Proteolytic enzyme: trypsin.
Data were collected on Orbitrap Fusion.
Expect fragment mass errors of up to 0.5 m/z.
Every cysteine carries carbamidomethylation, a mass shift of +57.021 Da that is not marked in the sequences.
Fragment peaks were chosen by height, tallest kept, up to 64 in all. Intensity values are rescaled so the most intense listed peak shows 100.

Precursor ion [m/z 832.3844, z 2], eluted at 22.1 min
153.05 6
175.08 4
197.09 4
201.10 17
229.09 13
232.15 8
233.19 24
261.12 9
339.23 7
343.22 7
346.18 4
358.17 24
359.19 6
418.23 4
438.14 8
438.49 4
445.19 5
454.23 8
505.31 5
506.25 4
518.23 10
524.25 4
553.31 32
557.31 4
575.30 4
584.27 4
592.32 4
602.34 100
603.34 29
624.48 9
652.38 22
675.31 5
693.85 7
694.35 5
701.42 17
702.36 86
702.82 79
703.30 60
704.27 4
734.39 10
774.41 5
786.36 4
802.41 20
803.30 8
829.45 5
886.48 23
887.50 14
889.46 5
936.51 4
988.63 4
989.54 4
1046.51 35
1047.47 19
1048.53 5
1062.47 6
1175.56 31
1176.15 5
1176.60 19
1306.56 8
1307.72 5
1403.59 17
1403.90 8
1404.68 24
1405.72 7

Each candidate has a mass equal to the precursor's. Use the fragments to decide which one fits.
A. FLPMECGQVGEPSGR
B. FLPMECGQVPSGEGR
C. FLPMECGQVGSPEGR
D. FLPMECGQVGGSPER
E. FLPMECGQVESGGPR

B (FLPMECGQVPSGEGR). Count of matched b and y ions: 14 for A, 16 for B, 14 for C, 14 for D and 13 for E.

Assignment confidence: 0.99
Annotated peaks:
  175.08 y(1)
  232.15 y(2)
  418.23 y(4)
  505.31 y(5)
  602.34 y(6)
  701.42 y(7)
  829.45 y(8)
  886.48 y(9)
  1046.51 y(10)
  1175.56 y(11)
  1306.56 y(12)
  1403.59 y(13)
  702.36 y(13)++
  261.12 b(2)
  358.17 b(3)
  1062.47 b(9)
  343.22 y(3)-H2O
  584.27 y(6)-H2O
  233.19 a(2)
  1404.68 a(13)
  359.19 b(3) 13C
  603.34 y(6) 13C
  887.50 y(9) 13C
  1047.47 y(10) 13C
  1307.72 y(12) 13C